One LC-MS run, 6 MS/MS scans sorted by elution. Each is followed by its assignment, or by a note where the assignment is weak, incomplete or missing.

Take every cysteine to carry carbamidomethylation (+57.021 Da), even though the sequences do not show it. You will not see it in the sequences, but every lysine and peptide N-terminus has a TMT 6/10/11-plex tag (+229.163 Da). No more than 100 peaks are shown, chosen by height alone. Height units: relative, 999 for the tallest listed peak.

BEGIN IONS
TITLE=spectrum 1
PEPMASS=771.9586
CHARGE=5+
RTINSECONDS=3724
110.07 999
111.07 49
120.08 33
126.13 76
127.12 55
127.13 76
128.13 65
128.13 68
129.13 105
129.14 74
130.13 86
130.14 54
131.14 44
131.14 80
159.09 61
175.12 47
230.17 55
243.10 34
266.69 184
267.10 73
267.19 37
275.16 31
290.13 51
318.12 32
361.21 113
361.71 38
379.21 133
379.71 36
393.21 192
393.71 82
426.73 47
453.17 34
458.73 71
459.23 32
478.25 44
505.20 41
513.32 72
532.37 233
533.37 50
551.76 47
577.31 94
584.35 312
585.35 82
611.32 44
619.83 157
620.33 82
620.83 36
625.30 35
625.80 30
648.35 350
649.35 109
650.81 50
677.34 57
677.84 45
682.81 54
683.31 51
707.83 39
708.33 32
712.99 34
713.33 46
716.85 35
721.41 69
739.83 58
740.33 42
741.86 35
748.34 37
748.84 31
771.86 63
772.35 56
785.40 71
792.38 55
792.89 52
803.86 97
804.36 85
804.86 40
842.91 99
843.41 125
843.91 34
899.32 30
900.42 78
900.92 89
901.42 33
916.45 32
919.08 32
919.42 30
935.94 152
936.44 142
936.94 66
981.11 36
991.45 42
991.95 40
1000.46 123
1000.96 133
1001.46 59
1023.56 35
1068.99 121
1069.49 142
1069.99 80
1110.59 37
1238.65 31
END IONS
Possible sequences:
  M(+15.99)TVAHMWFDNQIHEADTTEDQSGATFDKR | 99%
Marked peaks:
* 110.07 = Imm-H
* 111.07 = Imm-H M+1
* 120.08 = Imm-F
* 126.13 = reporter ion
* 127.12 = reporter ion
* 127.13 = reporter ion
* 128.13 = reporter ion
* 128.13 = reporter ion
* 129.13 = reporter ion
* 129.14 = reporter ion
* 130.13 = reporter ion
* 130.14 = reporter ion
* 131.14 = reporter ion
* 131.14 = reporter ion
* 159.09 = Imm-W
* 175.12 = y1
* 230.17 = whole tag
* 243.10 = int(NQ)
* 266.69 = y2^2
* 267.10 = int(HE)
* 267.19 = y2^2 M+1
* 290.13 = int(MW-CO)
* 318.12 = int(MW)
* 393.21 = b5^2
* 393.71 = b5^2 M+1
* 453.17 = int(HEAD)
* 458.73 = b6^2
* 459.23 = b6^2 M+1
* 478.25 = b2
* 505.20 = int(FDNQ)
* 513.32 = b3-CH4SO
* 532.37 = y2
* 533.37 = y2 M+1
* 551.76 = b7^2
* 577.31 = b3
* 584.35 = b4-CH4SO
* 585.35 = b4-CH4SO M+1
* 611.32 = y9-NH3^2
* 619.83 = y9^2
* 620.33 = y9^2 M+1
* 620.83 = y9^2 M+2
* 625.30 = b8^2
* 625.80 = b8^2 M+1
* 648.35 = b4
* 649.35 = b4 M+1
* 677.34 = y10^2
* 677.84 = y10^2 M+1
* 682.81 = b9^2
* 683.31 = b9^2 M+1
* 712.99 = y17^3
* 713.33 = y17^3 M+1
* 721.41 = b5-CH4SO
* 739.83 = b10^2
* 740.33 = b10^2 M+1
* 741.86 = y11^2
* 785.40 = b5
* 792.38 = y12^2
* 792.89 = y12^2 M+1
* 803.86 = b11^2
* 804.36 = b11^2 M+1
* 804.86 = b11^2 M+2
* 842.91 = y13^2
* 843.41 = y13^2 M+1
* 843.91 = y13^2 M+2
* 900.42 = y14^2
* 900.92 = y14^2 M+1
* 901.42 = y14^2 M+2
* 916.45 = b6
* 935.94 = y15^2
* 936.44 = y15^2 M+1
* 936.94 = y15^2 M+2
* 991.45 = y16-H2O^2
* 991.95 = y16-H2O^2 M+1
* 1000.46 = y16^2
* 1000.96 = y16^2 M+1
* 1001.46 = y16^2 M+2
* 1023.56 = y7
* 1068.99 = y17^2
* 1069.49 = y17^2 M+1
* 1069.99 = y17^2 M+2
* 1110.59 = y8
* 1238.65 = y9

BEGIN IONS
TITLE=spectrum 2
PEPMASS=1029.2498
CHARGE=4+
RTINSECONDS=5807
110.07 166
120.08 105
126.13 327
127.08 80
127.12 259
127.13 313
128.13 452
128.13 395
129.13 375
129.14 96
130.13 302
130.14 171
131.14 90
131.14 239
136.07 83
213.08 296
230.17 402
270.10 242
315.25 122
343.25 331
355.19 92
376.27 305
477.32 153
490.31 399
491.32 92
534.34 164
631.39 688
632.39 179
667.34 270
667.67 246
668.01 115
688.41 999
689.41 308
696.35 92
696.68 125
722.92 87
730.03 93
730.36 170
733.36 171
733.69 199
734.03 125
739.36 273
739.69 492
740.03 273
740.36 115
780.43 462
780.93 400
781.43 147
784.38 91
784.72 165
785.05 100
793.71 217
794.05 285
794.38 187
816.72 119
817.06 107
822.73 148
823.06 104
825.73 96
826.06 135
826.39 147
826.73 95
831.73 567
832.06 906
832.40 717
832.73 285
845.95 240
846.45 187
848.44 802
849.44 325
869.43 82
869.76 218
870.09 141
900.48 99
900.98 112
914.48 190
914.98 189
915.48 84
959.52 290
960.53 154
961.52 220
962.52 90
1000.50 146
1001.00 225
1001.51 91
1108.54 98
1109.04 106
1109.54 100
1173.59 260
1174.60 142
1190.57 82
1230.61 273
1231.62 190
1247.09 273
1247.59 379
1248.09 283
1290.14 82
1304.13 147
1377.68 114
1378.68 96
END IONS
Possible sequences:
  LFPSGLDQKDMHGDSEYNIMFGPDICGPGTK | 99%
Marked peaks:
* 110.07 = Imm-H
* 120.08 = Imm-F
* 126.13 = reporter ion
* 127.12 = reporter ion
* 127.13 = reporter ion
* 128.13 = reporter ion
* 128.13 = reporter ion
* 129.13 = reporter ion
* 129.14 = reporter ion
* 130.13 = reporter ion
* 130.14 = reporter ion
* 131.14 = reporter ion
* 131.14 = reporter ion
* 136.07 = Imm-Y
* 213.08 = int(PD)
* 230.17 = whole tag
* 270.10 = int(GPD)
* 315.25 = a1
* 343.25 = b1
* 355.19 = int(PSGL)
* 376.27 = y1
* 477.32 = y2
* 490.31 = b2
* 491.32 = b2 M+1
* 534.34 = y3
* 631.39 = y4
* 632.39 = y4 M+1
* 667.34 = b14^3
* 667.67 = b14^3 M+1
* 668.01 = b14^3 M+2
* 688.41 = y5
* 689.41 = y5 M+1
* 696.35 = b15^3
* 696.68 = b15^3 M+1
* 722.92 = b9^2
* 739.36 = b16^3
* 739.69 = b16^3 M+1
* 740.03 = b16^3 M+2
* 740.36 = b16^3 M+3
* 780.43 = b10^2
* 780.93 = b10^2 M+1
* 781.43 = b10^2 M+2
* 793.71 = b17^3
* 794.05 = b17^3 M+1
* 794.38 = b17^3 M+2
* 831.73 = b18^3
* 832.06 = b18^3 M+1
* 832.40 = b18^3 M+2
* 832.73 = b18^3 M+3
* 845.95 = b11^2
* 846.45 = b11^2 M+1
* 848.44 = y6
* 849.44 = y6 M+1
* 869.43 = b19^3
* 869.76 = b19^3 M+1
* 870.09 = b19^3 M+2
* 914.48 = b12^2
* 914.98 = b12^2 M+1
* 915.48 = b12^2 M+2
* 959.52 = b7
* 960.53 = b7 M+1
* 961.52 = y7
* 962.52 = y7 M+1
* 1000.50 = b14^2
* 1001.00 = b14^2 M+1
* 1001.51 = b14^2 M+2
* 1108.54 = b16^2
* 1109.04 = b16^2 M+1
* 1109.54 = b16^2 M+2
* 1173.59 = y9
* 1174.60 = y9 M+1
* 1230.61 = y10
* 1231.62 = y10 M+1
* 1247.09 = b18^2
* 1247.59 = b18^2 M+1
* 1248.09 = b18^2 M+2
* 1377.68 = y11
* 1378.68 = y11 M+1

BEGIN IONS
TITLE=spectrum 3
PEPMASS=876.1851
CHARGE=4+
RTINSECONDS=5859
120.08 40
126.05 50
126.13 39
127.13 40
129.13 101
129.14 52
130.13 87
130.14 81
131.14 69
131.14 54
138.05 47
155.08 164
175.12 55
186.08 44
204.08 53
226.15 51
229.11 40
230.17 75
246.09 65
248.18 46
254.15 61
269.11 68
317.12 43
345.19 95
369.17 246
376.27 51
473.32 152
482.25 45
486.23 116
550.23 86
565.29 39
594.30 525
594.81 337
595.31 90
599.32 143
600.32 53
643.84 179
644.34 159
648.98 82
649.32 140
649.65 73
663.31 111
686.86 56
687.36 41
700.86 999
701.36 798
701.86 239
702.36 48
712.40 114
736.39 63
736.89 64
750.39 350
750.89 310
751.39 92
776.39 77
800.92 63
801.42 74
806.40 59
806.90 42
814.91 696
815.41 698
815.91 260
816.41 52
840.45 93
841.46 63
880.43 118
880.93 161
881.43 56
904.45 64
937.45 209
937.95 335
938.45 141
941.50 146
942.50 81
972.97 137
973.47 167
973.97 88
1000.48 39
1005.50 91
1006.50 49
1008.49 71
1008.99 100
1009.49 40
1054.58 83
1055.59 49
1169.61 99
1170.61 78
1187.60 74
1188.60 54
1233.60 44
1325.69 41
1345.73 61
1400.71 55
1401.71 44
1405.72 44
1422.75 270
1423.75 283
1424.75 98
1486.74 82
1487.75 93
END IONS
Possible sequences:
  DLRNVSTGDVNVEMNAAPGVDLTQLLNNM(+15.99)R | 99%
Marked peaks:
* 126.13 = reporter ion
* 127.13 = reporter ion
* 129.13 = reporter ion
* 129.14 = reporter ion
* 130.13 = reporter ion
* 130.14 = reporter ion
* 131.14 = reporter ion
* 131.14 = reporter ion
* 155.08 = int(PG)
* 175.12 = y1
* 186.08 = int(NA)
* 229.11 = int(VE)
* 230.17 = whole tag
* 246.09 = int(MN)
* 254.15 = int(PGV)
* 317.12 = int(MNA)
* 345.19 = b1
* 369.17 = int(PGVD)
* 482.25 = int(PGVDL)
* 486.23 = y4-CH4SO
* 550.23 = y4
* 594.30 = b9^2
* 594.81 = b9^2 M+1
* 595.31 = b9^2 M+2
* 599.32 = y5-CH4SO
* 600.32 = y5-CH4SO M+1
* 643.84 = b10^2
* 644.34 = b10^2 M+1
* 663.31 = y5
* 700.86 = b11^2
* 701.36 = b11^2 M+1
* 701.86 = b11^2 M+2
* 702.36 = b11^2 M+3
* 712.40 = y6-CH4SO
* 750.39 = b12^2
* 750.89 = b12^2 M+1
* 751.39 = b12^2 M+2
* 776.39 = y6
* 806.40 = b13-NH3^2
* 806.90 = b13-NH3^2 M+1
* 814.91 = b13^2
* 815.41 = b13^2 M+1
* 815.91 = b13^2 M+2
* 816.41 = b13^2 M+3
* 840.45 = y7-CH4SO
* 841.46 = y7-CH4SO M+1
* 880.43 = b14^2
* 880.93 = b14^2 M+1
* 881.43 = b14^2 M+2
* 904.45 = y7
* 937.45 = b15^2
* 937.95 = b15^2 M+1
* 938.45 = b15^2 M+2
* 941.50 = y8-CH4SO
* 942.50 = y8-CH4SO M+1
* 972.97 = b16^2
* 973.47 = b16^2 M+1
* 973.97 = b16^2 M+2
* 1005.50 = y8
* 1006.50 = y8 M+1
* 1008.49 = b17^2
* 1008.99 = b17^2 M+1
* 1009.49 = b17^2 M+2
* 1054.58 = y9-CH4SO
* 1055.59 = y9-CH4SO M+1
* 1169.61 = y10-CH4SO
* 1170.61 = y10-CH4SO M+1
* 1187.60 = b9
* 1188.60 = b9 M+1
* 1233.60 = y10
* 1325.69 = y12-CH4SO
* 1400.71 = b11
* 1401.71 = b11 M+1
* 1422.75 = y13-CH4SO
* 1423.75 = y13-CH4SO M+1
* 1424.75 = y13-CH4SO M+2
* 1486.74 = y13
* 1487.75 = y13 M+1

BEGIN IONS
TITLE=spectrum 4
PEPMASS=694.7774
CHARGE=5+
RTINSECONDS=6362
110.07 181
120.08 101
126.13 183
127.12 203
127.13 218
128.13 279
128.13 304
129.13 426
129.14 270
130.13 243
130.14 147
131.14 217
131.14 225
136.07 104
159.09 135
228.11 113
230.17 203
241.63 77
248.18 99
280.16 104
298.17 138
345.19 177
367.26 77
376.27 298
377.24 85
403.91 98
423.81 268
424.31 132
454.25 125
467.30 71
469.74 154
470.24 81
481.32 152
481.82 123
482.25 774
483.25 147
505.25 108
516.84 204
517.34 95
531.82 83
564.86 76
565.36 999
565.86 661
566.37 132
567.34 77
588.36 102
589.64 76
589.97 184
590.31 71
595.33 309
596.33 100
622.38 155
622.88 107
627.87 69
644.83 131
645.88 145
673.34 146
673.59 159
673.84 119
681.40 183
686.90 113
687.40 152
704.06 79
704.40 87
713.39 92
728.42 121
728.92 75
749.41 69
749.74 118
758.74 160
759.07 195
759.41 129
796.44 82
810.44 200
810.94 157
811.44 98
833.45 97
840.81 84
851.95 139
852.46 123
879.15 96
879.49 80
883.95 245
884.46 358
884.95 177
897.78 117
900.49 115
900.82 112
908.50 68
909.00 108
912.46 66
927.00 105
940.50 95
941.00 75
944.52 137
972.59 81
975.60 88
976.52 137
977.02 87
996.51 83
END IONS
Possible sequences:
  DHIIDDALVRLEM(+15.99)IAM(+15.99)ENPADLKK | 99%
Marked peaks:
* 110.07 = Imm-H
* 126.13 = reporter ion
* 127.12 = reporter ion
* 127.13 = reporter ion
* 128.13 = reporter ion
* 128.13 = reporter ion
* 129.13 = reporter ion
* 129.14 = reporter ion
* 130.13 = reporter ion
* 130.14 = reporter ion
* 131.14 = reporter ion
* 131.14 = reporter ion
* 230.17 = whole tag
* 241.63 = b2^2
* 298.17 = b3^2
* 345.19 = b1
* 367.26 = y2^2
* 376.27 = y1
* 377.24 = y6^3
* 423.81 = y3^2
* 424.31 = y3^2 M+1
* 454.25 = a2
* 469.74 = b6^2
* 470.24 = b6^2 M+1
* 481.32 = y4^2
* 481.82 = y4^2 M+1
* 482.25 = b2
* 483.25 = b2 M+1
* 505.25 = b7^2
* 516.84 = y5^2
* 517.34 = y5^2 M+1
* 565.36 = y6^2
* 565.86 = y6^2 M+1
* 566.37 = y6^2 M+2
* 567.34 = a3
* 589.64 = b13^3
* 595.33 = b3
* 596.33 = b3 M+1
* 622.38 = y7^2
* 622.88 = y7^2 M+1
* 686.90 = y8^2
* 687.40 = y8^2 M+1
* 810.44 = b12^2
* 810.94 = b12^2 M+1
* 811.44 = b12^2 M+2
* 883.95 = b13^2
* 884.46 = b13^2 M+1
* 884.95 = b13^2 M+2
* 940.50 = b14^2
* 941.00 = b14^2 M+1

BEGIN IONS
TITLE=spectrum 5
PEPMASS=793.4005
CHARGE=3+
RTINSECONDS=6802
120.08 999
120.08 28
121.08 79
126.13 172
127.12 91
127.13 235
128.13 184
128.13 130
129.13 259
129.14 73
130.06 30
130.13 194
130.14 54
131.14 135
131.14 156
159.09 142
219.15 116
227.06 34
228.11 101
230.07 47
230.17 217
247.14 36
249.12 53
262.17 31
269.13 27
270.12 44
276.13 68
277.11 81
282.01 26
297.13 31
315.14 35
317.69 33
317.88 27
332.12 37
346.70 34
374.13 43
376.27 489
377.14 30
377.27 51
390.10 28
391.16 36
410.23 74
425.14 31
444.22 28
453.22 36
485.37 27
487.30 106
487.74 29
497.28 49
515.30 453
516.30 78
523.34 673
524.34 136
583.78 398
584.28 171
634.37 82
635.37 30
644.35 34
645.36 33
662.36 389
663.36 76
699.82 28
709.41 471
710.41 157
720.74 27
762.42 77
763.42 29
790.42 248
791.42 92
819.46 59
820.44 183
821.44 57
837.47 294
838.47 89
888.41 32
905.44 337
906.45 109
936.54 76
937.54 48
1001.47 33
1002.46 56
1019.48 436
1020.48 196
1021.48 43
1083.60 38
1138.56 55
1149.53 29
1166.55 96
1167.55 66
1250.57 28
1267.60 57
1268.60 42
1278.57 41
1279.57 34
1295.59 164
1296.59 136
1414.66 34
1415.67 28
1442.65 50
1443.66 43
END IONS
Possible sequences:
  M(+15.99)FVLDEADEM(+15.99)LSRGFK | 90%
Marked peaks:
* 120.08 = Imm-F
* 121.08 = Imm-F M+1
* 126.13 = reporter ion
* 127.12 = reporter ion
* 127.13 = reporter ion
* 128.13 = reporter ion
* 128.13 = reporter ion
* 129.13 = reporter ion
* 129.14 = reporter ion
* 130.13 = reporter ion
* 130.14 = reporter ion
* 131.14 = reporter ion
* 131.14 = reporter ion
* 230.17 = whole tag
* 262.17 = y2^2
* 376.27 = y1
* 377.27 = y1 M+1
* 523.34 = y2
* 524.34 = y2 M+1
* 1083.60 = y7
* 1138.56 = a8
* 1166.55 = b8
* 1167.55 = b8 M+1
* 1295.59 = b9
* 1296.59 = b9 M+1

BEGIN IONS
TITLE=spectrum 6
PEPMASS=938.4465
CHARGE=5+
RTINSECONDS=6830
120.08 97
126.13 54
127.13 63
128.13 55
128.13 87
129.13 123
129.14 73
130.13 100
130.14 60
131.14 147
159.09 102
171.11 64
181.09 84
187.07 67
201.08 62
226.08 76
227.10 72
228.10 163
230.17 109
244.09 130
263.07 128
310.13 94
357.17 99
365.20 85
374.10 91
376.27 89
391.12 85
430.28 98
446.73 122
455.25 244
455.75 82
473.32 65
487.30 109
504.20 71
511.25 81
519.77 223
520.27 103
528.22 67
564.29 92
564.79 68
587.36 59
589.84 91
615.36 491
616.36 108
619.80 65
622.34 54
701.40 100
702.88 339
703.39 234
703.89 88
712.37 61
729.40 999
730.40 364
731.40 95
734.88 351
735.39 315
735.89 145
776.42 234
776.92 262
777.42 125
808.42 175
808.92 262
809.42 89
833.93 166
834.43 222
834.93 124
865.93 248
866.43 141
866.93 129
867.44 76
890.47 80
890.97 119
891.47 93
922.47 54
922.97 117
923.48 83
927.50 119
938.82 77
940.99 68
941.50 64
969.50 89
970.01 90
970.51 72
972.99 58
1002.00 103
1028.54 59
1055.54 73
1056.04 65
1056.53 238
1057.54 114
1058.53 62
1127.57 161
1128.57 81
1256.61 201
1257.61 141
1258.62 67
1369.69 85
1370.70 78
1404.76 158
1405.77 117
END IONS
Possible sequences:
  SLGQNPTEAELQDM(+15.99)INEVDADGNGTIDFPEFLTM(+15.99)MARK | 50%
  SLGQNPTEAELQDM(+15.99)INEVDADGNGTIDFPEFLTMM(+15.99)ARK | 50%
The peaks do not settle the modification site.
Marked peaks for the leading candidate:
* 120.08 = Imm-F
* 126.13 = reporter ion
* 127.13 = reporter ion
* 128.13 = reporter ion
* 128.13 = reporter ion
* 129.13 = reporter ion
* 129.14 = reporter ion
* 130.13 = reporter ion
* 130.14 = reporter ion
* 131.14 = reporter ion
* 230.17 = whole tag
* 244.09 = int(ADG)
* 357.17 = int(LQD)
* 376.27 = y1
* 391.12 = int(QDM(+15.99))
* 430.28 = b2
* 487.30 = b3
* 504.20 = int(LQDM(+15.99))
* 528.22 = int(PTEAE)
* 587.36 = a4
* 615.36 = b4
* 616.36 = b4 M+1
* 701.40 = a5
* 702.88 = y10-CH4SO^2
* 703.39 = y10-CH4SO^2 M+1
* 703.89 = y10-CH4SO^2 M+2
* 712.37 = b5-NH3
* 729.40 = b5
* 730.40 = b5 M+1
* 731.40 = b5 M+2
* 734.88 = y10^2
* 735.39 = y10^2 M+1
* 735.89 = y10^2 M+2
* 776.42 = y11-CH4SO^2
* 776.92 = y11-CH4SO^2 M+1
* 777.42 = y11-CH4SO^2 M+2
* 808.42 = y11^2
* 808.92 = y11^2 M+1
* 809.42 = y11^2 M+2
* 833.93 = y12-CH4SO^2
* 834.43 = y12-CH4SO^2 M+1
* 834.93 = y12-CH4SO^2 M+2
* 865.93 = y12^2
* 866.43 = y12^2 M+1
* 866.93 = y12^2 M+2
* 867.44 = y12^2 M+3
* 890.47 = y13-CH4SO^2
* 890.97 = y13-CH4SO^2 M+1
* 891.47 = y13-CH4SO^2 M+2
* 922.47 = y13^2
* 922.97 = y13^2 M+1
* 923.48 = y13^2 M+2
* 927.50 = b7
* 940.99 = y14-CH4SO^2
* 941.50 = y14-CH4SO^2 M+1
* 972.99 = y14^2
* 1028.54 = a8
* 1056.53 = b8
* 1057.54 = b8 M+1
* 1058.53 = y16^2
* 1127.57 = b9
* 1128.57 = b9 M+1
* 1256.61 = b10
* 1257.61 = b10 M+1
* 1258.62 = b10 M+2
* 1369.69 = b11
* 1370.70 = b11 M+1
* 1404.76 = y10-CH4SO
* 1405.77 = y10-CH4SO M+1

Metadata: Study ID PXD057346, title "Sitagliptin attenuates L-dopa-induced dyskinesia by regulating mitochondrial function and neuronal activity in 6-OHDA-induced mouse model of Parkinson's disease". Taxon: Mus musculus. The sample: run type: fraction series; material: striatum; mixed conditions: vehicle + L-dopa and sitagliptin + L-dopa; fraction: fraction 09. Peptides were generated by digestion with trypsin. Precursors were fragmented using HCD; instrument: Orbitrap Exploris 240.